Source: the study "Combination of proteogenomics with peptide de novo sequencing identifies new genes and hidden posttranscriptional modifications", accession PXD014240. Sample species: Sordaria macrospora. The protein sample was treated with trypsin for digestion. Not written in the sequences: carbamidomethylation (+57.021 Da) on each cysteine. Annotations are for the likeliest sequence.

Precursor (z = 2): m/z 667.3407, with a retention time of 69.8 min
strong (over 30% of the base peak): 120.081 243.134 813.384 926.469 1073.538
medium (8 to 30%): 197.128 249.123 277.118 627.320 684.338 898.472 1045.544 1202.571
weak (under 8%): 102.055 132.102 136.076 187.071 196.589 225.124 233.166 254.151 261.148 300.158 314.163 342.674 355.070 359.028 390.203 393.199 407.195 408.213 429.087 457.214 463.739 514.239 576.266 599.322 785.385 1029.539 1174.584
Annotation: 132.102 y1 | 261.148 y2 | 408.213 y3 | 457.214 b5 | 514.239 b6 | 627.320 b7 | 314.163 b7++ | 684.338 b8 | 342.674 b8++ | 813.384 b9 | 407.195 b9++ | 926.469 b10 | 463.739 b10++ | 1073.538 b11 | 1202.571 b12 | 243.134 y2-H2O | 390.203 y3-H2O | 599.322 a7 | 785.385 a9 | 898.472 a10 | 1045.544 a11 | 1174.584 a12 | 187.071 internal-GE | 249.123 internal-FE-CO | 277.118 internal-FE | 102.055 imm E | 120.081 imm F
Ranking:
1. RGGGEGIGEIFEI [99%]
Modifications: none
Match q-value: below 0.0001
Source protein: M protein repeat protein (SMACR_04017, A0A8S8ZKF5)
Species: Sordaria macrospora
Stretches of unproven order: R1-E5